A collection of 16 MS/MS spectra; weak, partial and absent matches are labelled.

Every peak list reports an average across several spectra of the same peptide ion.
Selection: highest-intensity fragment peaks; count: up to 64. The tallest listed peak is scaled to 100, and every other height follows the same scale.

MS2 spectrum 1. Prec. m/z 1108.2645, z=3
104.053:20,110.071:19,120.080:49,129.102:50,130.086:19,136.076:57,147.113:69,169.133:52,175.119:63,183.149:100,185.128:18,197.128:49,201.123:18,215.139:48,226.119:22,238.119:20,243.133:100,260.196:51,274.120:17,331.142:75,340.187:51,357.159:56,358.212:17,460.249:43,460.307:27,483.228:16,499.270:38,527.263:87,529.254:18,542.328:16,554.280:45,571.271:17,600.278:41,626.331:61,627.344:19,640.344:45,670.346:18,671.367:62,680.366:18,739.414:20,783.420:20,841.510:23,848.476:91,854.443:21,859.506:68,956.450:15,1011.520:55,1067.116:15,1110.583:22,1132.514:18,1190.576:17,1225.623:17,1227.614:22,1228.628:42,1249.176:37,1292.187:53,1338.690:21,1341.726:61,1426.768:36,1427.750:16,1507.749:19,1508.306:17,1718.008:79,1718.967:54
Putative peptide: IPVC[Carbamidomethyl]GLVSSYN[Deamidated]ATELPPGPDRLPLLMATVLK, 90%
Identified fragments: 183.149 a2, 527.263 b5, 1718.008 y16, 331.142 int(C[Carbamidomethyl]GL), 147.113 y1, 859.506 y16 2+, 626.331 int(PVC[Carbamidomethyl]GLV), 136.076 immonium Y, 357.159 int(PVC[Carbamidomethyl]), 260.196 y2, 340.187 int(ELP), 129.102 y1-H2O, 640.344 b6, 499.270 a5, 1249.176 y23 2+, 460.307 y4, 739.414 b7, 104.053 immonium M, 627.344 int(PLLMAT), 130.086 y1-NH3, 358.212 int(LLM)

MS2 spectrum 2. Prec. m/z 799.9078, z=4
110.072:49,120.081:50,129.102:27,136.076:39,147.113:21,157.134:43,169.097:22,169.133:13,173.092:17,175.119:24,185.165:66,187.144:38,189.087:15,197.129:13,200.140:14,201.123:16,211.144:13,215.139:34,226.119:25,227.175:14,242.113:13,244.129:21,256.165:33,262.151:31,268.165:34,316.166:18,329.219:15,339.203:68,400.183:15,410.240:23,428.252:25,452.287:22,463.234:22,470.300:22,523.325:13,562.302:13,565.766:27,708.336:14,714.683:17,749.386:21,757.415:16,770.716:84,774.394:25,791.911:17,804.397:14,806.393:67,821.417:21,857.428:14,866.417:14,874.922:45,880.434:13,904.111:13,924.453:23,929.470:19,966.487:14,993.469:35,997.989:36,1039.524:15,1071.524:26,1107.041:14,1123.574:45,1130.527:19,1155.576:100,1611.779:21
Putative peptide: IAATLASTGTPAFFVHPAEALHGDLGM[Oxidation]IESR, 99%
Identified fragments: 1155.576 y21 2+, 770.716 y21 3+, 339.203 b4-H2O, 806.393 y15 2+, 120.081 immonium F, 110.072 immonium H, 874.922 y16 2+, 1123.574 y21-CH4SO 2+, 157.134 a2, 187.144 int(TL-CO), 997.989 y18 2+, 993.469 y9, 215.139 int(TL), 256.165 b3, 262.151 y2, 565.766 y10 2+, 1071.524 y19 2+, 774.394 y15-CH4SO 2+, 175.119 y1, 924.453 y17 2+, 169.097 int(PA), 452.287 b5-H2O, 463.234 int(PAFF), 470.300 b5, 821.417 y7, 1611.779 y15, 244.129 y4-NH3 2+, 929.470 y9-CH4SO, 1130.527 y10, 316.166 int(PAF), 173.092 int(AT), 714.683 y19 3+, 757.415 y7-CH4SO, 1039.524 y19-CH4SO 2+, 189.087 int(ST), 1107.041 y20 2+, 866.417 y16-NH3 2+, 804.397 y22 3+, 708.336 y6, 523.325 b6-H2O, 197.129 int(TL-H2O), 562.302 int(PAFFV)

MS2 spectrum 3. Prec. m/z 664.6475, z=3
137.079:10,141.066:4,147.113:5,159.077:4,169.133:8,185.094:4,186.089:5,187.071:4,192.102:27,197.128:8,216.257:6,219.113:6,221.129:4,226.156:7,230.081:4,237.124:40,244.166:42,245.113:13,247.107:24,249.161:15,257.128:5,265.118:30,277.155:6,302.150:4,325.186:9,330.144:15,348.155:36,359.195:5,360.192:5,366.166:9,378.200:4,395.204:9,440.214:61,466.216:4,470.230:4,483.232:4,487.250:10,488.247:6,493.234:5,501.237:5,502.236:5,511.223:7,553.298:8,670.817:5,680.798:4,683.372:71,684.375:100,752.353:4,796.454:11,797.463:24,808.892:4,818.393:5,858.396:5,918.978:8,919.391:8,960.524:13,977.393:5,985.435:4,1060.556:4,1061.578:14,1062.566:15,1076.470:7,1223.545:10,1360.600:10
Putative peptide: IYGQAVHFVNTRDDMPE, 90%
Identified fragments: 249.161 a2, 245.113 y2, 1223.545 y10, 1360.600 y11, 1076.470 y9, 277.155 b2, 977.393 y8, 858.396 y15 2+, 680.798 y11 2+, 808.892 b14 2+

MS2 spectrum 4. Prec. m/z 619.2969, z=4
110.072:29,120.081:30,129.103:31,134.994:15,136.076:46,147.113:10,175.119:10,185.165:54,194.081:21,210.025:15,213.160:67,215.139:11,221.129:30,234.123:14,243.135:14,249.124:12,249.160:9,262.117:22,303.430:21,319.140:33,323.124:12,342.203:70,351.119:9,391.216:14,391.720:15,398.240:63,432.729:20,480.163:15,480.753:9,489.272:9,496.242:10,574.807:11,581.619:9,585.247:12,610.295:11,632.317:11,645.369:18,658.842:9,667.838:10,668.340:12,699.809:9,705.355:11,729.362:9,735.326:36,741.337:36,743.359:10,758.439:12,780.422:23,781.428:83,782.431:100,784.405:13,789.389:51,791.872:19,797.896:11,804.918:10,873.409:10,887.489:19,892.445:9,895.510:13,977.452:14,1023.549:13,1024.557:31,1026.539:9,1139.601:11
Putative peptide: KEDKEVYIADYEHLGVYSC[Carbamidomethyl]R, 90%
Identified fragments: 136.076 immonium Y, 741.337 y6, 735.326 y12 2+, 110.072 immonium H, 791.872 y13 2+, 585.247 y4, 175.119 y1, 496.242 y8 2+, 873.409 y14 2+, 892.445 b7, 699.809 y11 2+

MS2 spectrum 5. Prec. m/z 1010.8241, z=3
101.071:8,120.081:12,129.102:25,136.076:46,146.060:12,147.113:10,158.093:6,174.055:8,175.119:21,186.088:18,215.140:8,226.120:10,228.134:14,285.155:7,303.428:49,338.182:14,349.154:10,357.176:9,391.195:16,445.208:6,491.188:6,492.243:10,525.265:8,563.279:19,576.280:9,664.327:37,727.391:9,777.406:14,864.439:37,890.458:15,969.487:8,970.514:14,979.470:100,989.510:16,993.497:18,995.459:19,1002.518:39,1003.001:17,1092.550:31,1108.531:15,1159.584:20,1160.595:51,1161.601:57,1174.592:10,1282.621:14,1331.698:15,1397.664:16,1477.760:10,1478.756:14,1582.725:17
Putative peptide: IEKVQEYVAN[Deamidated]YIN[Deamidated]ADWIDSLTATSER, 90%
Identified fragments: 979.470 y9, 136.076 immonium Y, 664.327 y6, 864.439 y8, 1092.550 y10, 175.119 y1, 563.279 y5, 391.195 y3, 989.510 b8, 890.458 b7, 777.406 y7, 492.243 y4, 727.391 b6, 357.176 int(VQE), 215.140 a2, 101.071 immonium Q, 158.093 y1-NH3

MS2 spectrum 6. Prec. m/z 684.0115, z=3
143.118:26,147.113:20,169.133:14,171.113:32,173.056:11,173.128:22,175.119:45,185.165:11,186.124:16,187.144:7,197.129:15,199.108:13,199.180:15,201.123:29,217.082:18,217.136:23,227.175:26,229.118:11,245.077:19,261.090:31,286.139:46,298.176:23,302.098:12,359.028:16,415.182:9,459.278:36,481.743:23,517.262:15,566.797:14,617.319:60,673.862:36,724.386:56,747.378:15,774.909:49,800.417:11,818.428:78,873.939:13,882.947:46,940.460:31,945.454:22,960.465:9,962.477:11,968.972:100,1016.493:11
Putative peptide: IGDESTTITVAPFGSDQRR, 99%
Identified fragments: 968.972 y18 2+, 818.428 y15 2+, 617.319 y11 2+, 724.386 y13 2+, 774.909 y14 2+, 882.947 y16 2+, 286.139 b3, 175.119 y1, 459.278 y3, 673.862 y12 2+, 171.113 b2, 940.460 y17 2+, 201.123 int(TV), 143.118 a2, 481.743 y8 2+, 173.128 int(TV-CO), 945.454 y8-NH3, 245.077 int(DE), 217.082 int(ES), 517.262 y9 2+, 566.797 y10 2+, 873.939 y16-H2O 2+, 302.098 int(GDE), 962.477 y8, 173.056 int(GD), 1016.493 y9-NH3, 415.182 b4, 960.465 y18-NH3 2+

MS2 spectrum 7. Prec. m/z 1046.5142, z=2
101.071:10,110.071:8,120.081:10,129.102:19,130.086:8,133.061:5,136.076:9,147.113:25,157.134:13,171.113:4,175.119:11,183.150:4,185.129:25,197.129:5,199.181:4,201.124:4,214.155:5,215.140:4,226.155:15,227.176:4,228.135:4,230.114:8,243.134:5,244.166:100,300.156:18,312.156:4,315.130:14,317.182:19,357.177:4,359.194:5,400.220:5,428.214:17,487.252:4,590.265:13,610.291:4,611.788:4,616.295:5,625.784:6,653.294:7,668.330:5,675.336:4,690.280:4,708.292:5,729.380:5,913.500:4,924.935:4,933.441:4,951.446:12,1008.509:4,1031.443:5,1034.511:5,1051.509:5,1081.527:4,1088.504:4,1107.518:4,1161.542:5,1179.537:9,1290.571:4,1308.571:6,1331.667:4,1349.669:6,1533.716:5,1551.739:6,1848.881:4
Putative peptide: IADQISDAVLDAILEQDPK with a potassium ion in place of a proton (+37.956 Da); the site is not settled, 99%
Identified fragments: 244.166 y2, 147.113 y1, 185.129 b2, 129.102 y1-H2O, 300.156 b3, 428.214 b4, 226.155 y2-H2O, 315.130 int(ADQ), 157.134 a2, 101.071 immonium Q, 1179.537 b11, 130.086 y1-NH3, 1551.739 y14, 1349.669 y12, 400.220 a4, 243.134 int(LE), 1533.716 y14-H2O, 359.194 y3, 616.295 y5, 729.380 y6, 913.500 y8, 357.177 int(DQI), 675.336 y12 2+, 1331.667 y12-H2O, 487.252 y4, 215.140 int(LE-CO), 201.124 int(IS), 199.181 int(IL-CO), 1848.881 b17, 171.113 int(AV), 227.176 int(IL)

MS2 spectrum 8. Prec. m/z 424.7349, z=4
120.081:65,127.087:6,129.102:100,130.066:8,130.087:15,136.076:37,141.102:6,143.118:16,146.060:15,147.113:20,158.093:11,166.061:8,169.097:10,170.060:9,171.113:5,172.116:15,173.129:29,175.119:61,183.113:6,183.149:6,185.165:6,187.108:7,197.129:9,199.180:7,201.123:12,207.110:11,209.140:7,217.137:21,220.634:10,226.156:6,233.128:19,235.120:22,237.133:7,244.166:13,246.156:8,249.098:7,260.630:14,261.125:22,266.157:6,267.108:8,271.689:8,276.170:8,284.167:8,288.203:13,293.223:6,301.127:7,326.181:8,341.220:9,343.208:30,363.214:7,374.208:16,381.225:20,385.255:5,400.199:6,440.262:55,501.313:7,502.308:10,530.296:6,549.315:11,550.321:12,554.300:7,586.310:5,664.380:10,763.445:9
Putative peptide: IKPYLLNN[Deamidated]GQNPPAR, 70%; alternatively IKPYLLN[Deamidated]NGQNPPAR, 20%
Identified fragments under the best match: 175.119 y1, 440.262 y4, 136.076 immonium Y, 343.208 y3, 374.208 int(PYL), 158.093 y1-NH3, 502.308 b4, 220.634 y4 2+, 341.220 int(LLN), 326.181 y3-NH3, 246.156 y2, 554.300 y5

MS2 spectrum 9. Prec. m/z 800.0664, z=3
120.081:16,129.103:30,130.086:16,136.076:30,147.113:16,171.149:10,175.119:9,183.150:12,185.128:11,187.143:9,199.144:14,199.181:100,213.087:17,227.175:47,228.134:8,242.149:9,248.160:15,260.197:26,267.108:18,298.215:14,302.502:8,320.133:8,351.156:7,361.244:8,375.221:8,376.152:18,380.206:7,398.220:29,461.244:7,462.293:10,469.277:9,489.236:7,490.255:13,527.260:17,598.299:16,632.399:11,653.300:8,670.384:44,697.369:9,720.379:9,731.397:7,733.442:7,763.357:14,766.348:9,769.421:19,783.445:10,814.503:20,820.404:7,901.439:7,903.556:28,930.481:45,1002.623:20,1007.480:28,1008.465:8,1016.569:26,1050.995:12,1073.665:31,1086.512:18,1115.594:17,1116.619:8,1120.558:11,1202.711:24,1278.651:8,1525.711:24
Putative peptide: IIASPDYISC[Carbamidomethyl]YGKPETIDDLK, 99%
Identified fragments: 199.181 a2, 227.175 b2, 930.481 y8, 129.103 y1-H2O, 136.076 immonium Y, 1007.480 y17 2+, 260.197 y2, 1525.711 y13, 1086.512 y19 2+, 376.152 int(PDY), 213.087 int(PD), 1115.594 y10, 147.113 y1, 130.086 y1-NH3, 763.357 y13 2+, 298.215 b3, 490.255 y4, 1050.995 y18 2+, 185.128 int(IA), 1278.651 y11, 375.221 y3, 489.236 int(PDYI), 901.439 y15 2+

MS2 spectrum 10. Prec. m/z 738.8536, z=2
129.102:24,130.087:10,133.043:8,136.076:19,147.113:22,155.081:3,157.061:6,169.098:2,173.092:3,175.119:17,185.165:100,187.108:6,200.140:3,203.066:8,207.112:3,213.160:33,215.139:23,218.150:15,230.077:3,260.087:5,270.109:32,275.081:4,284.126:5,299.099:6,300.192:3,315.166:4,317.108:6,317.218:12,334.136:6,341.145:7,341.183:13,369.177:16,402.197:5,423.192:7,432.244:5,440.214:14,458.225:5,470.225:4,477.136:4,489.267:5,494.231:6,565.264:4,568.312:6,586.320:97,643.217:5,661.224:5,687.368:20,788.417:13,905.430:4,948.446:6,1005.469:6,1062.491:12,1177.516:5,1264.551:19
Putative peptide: IVSDGGC[Carbamidomethyl]TTPGDVAK, 99%
Identified fragments: 185.165 a2, 586.320 y6, 213.160 b2, 270.109 int(PGD), 129.102 y1-H2O, 147.113 y1, 687.368 y7, 1264.551 y13, 369.177 int(PGDV), 218.150 y2, 440.214 int(PGDVA), 788.417 y8, 317.218 y3, 1062.491 y11, 130.087 y1-NH3, 133.043 immonium C(cam), 203.066 int(SD), 317.108 int(SDGG), 494.231 y10-H2O 2+, 568.312 y6-H2O, 187.108 int(VS), 948.446 y9, 1005.469 y10, 1177.516 y12, 432.244 y4, 489.267 y5, 260.087 int(SDG), 275.081 int(GGC[Carbamidomethyl]), 230.077 int(DGG), 300.192 b3, 200.140 y2-H2O, 155.081 int(PG), 169.098 int(VS-H2O)

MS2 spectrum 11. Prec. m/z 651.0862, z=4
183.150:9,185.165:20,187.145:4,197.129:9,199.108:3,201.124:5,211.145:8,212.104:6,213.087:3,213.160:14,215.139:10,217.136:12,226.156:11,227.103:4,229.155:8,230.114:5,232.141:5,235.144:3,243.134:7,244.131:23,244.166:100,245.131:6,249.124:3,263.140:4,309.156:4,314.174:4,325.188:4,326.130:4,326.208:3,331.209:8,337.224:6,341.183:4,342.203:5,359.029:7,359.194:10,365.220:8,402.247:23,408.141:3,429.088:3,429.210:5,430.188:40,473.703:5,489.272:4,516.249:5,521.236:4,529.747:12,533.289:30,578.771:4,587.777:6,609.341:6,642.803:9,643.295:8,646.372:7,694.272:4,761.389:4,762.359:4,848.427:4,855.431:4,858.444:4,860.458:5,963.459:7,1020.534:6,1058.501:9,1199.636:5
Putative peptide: IVEFIEKPDQPQTLDSDIMAVGR, 99%
Identified fragments: 533.289 y5, 402.247 y4, 185.165 a2, 213.160 b2, 331.209 y3, 963.459 y9, 646.372 y6, 342.203 b3, 232.141 y2, 1199.636 b10, 489.272 b4, 848.427 y8, 341.183 int(KPD)

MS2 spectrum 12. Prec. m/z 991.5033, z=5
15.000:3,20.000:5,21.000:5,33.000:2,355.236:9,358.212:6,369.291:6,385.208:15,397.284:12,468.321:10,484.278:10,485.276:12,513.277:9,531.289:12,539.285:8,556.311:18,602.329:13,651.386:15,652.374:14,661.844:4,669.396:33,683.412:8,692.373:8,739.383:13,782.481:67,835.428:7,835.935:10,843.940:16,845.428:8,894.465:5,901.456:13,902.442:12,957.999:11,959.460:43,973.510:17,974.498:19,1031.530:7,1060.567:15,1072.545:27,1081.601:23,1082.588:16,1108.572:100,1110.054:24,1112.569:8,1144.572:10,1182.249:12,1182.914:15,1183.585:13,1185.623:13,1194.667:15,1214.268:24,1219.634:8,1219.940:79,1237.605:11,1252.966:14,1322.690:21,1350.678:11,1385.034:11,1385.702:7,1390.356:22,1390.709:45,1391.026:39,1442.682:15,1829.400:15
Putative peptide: IAVASNIPSDIVPDC[Carbamidomethyl]TVVDLSGQILC[Carbamidomethyl]PGFIDQHVHLIGGGGEAGPTTR, 90%
Identified fragments: 1108.572 y22 2+, 959.460 y11, 669.396 b7, 1072.545 y12, 1081.601 b11, 1322.690 y14, 556.311 b6, 843.940 y17 2+, 1082.588 b11 iso1, 651.386 b7-H2O, 652.374 b7-NH3, 1185.623 y13, 602.329 y6, 739.383 y22 3+, 901.456 y18 2+, 531.289 y5, 902.442 y10, 957.999 y19 2+, 835.935 y17-NH3 2+ iso1, 513.277 y5-H2O, 355.236 b4, 539.285 b6-NH3, 1031.530 y20 2+, 1385.702 y27-NH3 2+, 835.428 y17-NH3 2+, 661.844 y14 2+

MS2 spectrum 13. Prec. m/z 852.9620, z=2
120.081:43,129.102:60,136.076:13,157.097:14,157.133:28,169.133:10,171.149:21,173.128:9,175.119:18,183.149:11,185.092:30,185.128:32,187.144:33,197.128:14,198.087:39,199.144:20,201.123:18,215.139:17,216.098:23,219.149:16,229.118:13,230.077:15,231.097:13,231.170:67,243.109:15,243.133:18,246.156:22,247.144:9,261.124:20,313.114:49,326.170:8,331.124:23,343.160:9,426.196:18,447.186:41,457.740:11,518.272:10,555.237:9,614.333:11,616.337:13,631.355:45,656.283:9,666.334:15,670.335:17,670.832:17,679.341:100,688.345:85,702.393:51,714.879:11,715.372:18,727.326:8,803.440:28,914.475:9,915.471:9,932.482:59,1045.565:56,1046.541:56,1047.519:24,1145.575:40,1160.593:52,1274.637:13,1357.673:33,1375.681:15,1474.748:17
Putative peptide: KFNQLATEIDNTVVL, 99%
Identified fragments: 679.341 b12-H2O 2+, 688.345 b12 2+, 231.170 y2, 932.482 b8, 1045.565 b9, 1160.593 b10, 702.393 b6, 313.114 int(DNT-H2O), 631.355 b5, 120.081 immonium F, 198.087 int(NT-H2O), 1357.673 b12-H2O, 185.128 int(LA), 157.133 int(LA-CO), 803.440 b7, 216.098 int(NT), 331.124 int(DNT), 171.149 int(VV-CO), 199.144 int(VV), 201.123 int(TV), 243.133 int(EI), 1474.748 b13, 215.139 int(EI-CO), 243.109 int(NQ), 1375.681 b12, 230.077 int(DN), 1274.637 b11, 229.118 int(ID), 231.097 int(TE), 457.740 b8-H2O 2+, 614.333 b5-NH3, 518.272 b4, 343.160 int(IDN), 173.128 int(TV-CO), 915.471 b8-H2O iso1, 914.475 b8-H2O

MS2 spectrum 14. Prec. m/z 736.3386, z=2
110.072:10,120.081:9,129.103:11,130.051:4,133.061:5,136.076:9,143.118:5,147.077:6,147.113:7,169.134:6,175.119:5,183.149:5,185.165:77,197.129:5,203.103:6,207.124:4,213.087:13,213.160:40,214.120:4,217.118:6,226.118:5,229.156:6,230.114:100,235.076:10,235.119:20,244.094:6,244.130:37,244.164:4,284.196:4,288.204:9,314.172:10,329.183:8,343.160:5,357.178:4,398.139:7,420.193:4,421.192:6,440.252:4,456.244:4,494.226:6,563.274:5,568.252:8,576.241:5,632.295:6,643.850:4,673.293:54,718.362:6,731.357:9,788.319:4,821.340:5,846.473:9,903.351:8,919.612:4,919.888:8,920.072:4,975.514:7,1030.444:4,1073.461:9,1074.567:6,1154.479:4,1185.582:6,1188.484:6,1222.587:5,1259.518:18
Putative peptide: IVADGIDDPHFDAS, 99%
Identified fragments: 185.165 a2, 673.293 y6, 213.160 b2, 1259.518 y12, 110.072 immonium H, 1073.461 y10, 120.081 immonium F, 903.351 y8, 568.252 int(PHFDA), 1188.484 y11, 244.094 int(ADG), 576.241 y5, 343.160 int(VADG), 284.196 b3, 788.319 y7, 456.244 b5, 357.178 int(ADGI)

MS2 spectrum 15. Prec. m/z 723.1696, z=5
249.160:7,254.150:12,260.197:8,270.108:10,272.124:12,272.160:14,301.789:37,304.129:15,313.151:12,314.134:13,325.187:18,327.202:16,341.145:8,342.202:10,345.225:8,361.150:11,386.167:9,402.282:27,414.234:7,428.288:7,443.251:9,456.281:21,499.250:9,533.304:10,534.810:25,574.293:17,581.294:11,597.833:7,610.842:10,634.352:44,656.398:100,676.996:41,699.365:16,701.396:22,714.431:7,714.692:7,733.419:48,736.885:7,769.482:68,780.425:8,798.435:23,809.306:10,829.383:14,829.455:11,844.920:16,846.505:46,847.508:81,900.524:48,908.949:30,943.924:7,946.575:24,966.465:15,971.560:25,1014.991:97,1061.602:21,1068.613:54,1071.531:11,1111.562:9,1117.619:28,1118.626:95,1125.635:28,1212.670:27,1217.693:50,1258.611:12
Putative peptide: IASAIADGVTETEVLLPDGASEHDYSLRPSDVKR, 90%
Identified fragments: 1014.991 y18 2+, 676.996 y18 3+, 908.949 y16 2+, 402.282 y3, 798.435 b9, 701.396 y6, 456.281 b5, 325.187 b4-H2O, 699.365 b8, 844.920 y14 2+, 966.465 y17 2+, 272.160 b3, 272.124 int(DGV), 254.150 b3-H2O, 1258.611 b13, 1071.531 y19 2+, 342.202 int(EVL), 610.842 y10 2+, 270.108 int(PDG), 1111.562 b12-H2O, 443.251 int(TEVL), 341.145 int(PDGA), 780.425 b9-H2O, 736.885 y12 2+, 428.288 a5, 714.692 y19 3+

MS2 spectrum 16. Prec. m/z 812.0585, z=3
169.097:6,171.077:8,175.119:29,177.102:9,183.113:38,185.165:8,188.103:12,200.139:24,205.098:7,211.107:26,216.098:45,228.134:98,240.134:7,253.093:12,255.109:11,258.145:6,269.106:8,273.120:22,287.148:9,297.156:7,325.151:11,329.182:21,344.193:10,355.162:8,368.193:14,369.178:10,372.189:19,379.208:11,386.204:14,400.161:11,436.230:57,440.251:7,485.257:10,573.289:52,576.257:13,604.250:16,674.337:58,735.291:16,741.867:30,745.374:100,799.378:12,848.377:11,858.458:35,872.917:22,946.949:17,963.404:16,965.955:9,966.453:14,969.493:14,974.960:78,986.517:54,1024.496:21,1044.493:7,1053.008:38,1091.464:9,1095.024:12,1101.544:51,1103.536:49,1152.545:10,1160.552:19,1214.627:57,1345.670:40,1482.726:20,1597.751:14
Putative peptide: IN[Deamidated]TGVGFFDHMLDQIATHGGFR, 99%
Identified fragments: 745.374 y7, 974.960 y17 2+, 674.337 y6, 1214.627 y11, 436.230 y4, 986.517 y9, 573.289 y5, 1101.544 y10, 1103.536 y20 2+, 1345.670 y12, 1053.008 y19 2+, 858.458 y8, 741.867 y13 2+, 175.119 y1, 211.107 b2-H2O, 872.917 y15 2+, 1024.496 y18 2+, 1482.726 y13, 969.493 y9-NH3, 1597.751 y14, 966.453 y17-NH3 2+, 799.378 y14 2+, 1095.024 y20-NH3 2+, 253.093 int(DH), 379.208 y3, 400.161 int(FDH), 369.178 b4-H2O, 965.955 y17-H2O 2+, 287.148 y5 2+, 177.102 int(GF-CO), 269.106 int(HM), 1044.493 y19-NH3 2+, 205.098 int(GF), 240.134 int(TGV-H2O), 258.145 int(TGV)

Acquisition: Organism(s): Escherichia coli. Fragmentation: HCD.